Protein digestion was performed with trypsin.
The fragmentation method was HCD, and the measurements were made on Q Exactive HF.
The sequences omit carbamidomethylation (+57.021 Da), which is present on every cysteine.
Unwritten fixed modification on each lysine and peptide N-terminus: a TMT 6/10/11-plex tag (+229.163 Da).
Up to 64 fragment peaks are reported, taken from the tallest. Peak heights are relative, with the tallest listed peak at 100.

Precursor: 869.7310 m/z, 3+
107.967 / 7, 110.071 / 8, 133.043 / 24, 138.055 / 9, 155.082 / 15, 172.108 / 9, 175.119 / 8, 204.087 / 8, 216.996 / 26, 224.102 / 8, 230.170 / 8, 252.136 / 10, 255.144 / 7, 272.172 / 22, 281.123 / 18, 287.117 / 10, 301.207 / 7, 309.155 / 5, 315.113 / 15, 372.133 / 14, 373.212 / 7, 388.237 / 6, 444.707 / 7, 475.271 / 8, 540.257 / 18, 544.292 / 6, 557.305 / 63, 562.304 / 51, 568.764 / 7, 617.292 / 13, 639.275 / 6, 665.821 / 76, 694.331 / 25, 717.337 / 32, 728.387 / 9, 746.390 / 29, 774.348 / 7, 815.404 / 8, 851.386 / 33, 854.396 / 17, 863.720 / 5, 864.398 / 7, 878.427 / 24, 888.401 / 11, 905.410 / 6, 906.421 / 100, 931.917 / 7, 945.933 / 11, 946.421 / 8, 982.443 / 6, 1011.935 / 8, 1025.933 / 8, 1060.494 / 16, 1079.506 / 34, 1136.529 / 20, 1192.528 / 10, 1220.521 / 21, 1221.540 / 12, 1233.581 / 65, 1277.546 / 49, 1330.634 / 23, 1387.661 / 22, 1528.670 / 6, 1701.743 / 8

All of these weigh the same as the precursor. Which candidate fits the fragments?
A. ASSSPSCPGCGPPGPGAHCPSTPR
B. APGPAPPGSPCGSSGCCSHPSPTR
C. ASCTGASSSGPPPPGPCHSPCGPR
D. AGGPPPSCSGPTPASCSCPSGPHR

The answer is A.

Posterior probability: 0.99
Matched peaks: Imm-H (110.071); Imm-C(cam) (133.043); internal PG (155.082); y1 (175.119); whole tag (230.170); internal GPP (252.136); y2-NH3 (255.144); y2 (272.172); b1 (301.207); internal GPPG (309.155); internal CPG (315.113); internal PGCG (372.133); b2 (388.237); b3 (475.271); y10++ (540.257); b4-H2O (544.292); y5 (557.305); b4 (562.304); y11++ (568.764); y12++ (617.292); y13++ (665.821); y14++ (694.331); y6 (717.337); b6 (746.390); y15++ (774.348); y17++ (851.386); y7 (854.396); parent-H2O+++ (863.720); a7 (878.427); b7-H2O (888.401); b7 (906.421); b18++ (945.933); y9 (982.443); b19++ (1025.933); b9 (1060.494); y10 (1079.506); y11 (1136.529); a10 (1192.528); b10 (1220.521); y12 (1233.581); b11 (1277.546); y13 (1330.634); y14 (1387.661); b14 (1528.670); y17 (1701.743)